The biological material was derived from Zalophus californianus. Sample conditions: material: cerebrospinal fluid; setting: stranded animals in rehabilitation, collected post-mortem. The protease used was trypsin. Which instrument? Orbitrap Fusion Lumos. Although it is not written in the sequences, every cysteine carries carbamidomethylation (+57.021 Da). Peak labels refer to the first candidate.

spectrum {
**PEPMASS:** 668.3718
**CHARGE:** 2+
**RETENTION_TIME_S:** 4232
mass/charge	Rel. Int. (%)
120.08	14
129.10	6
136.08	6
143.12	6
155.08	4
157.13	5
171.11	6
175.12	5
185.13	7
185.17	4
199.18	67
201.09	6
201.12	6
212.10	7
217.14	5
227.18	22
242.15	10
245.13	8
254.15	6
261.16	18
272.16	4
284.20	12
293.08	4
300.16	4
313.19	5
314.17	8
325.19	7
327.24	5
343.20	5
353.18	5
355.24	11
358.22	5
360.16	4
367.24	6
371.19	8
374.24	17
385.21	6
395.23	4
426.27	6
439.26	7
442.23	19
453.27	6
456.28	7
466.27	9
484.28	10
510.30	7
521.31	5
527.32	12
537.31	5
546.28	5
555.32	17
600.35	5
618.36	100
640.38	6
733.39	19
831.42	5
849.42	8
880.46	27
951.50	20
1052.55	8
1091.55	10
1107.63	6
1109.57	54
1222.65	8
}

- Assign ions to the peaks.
  261.16: y3 | 374.24: y4 | 521.31: y5 | 618.36: y6 | 733.39: y7 | 880.46: y8 | 951.50: y9 | 1052.55: y10 | 1109.57: y11 | 1222.65: y12 | 227.18: b2 | 284.20: b3 | 456.28: b5 | 129.10: y1-H2O | 1091.55: y11-H2O | 546.28: y11-H2O++ | 367.24: b4-H2O | 199.18: a2 | 143.12: internal LG-CO | 171.11: internal LG | 217.14: internal PF-CO | 245.13: internal PF | 254.15: internal LGT-H2O | 272.16: internal LGT | 343.20: internal LGTA | 358.22: internal PFL | 360.16: internal FDP | 120.08: F immonium

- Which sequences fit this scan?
  ILGTAFDPFLGGK (prob. 0.99)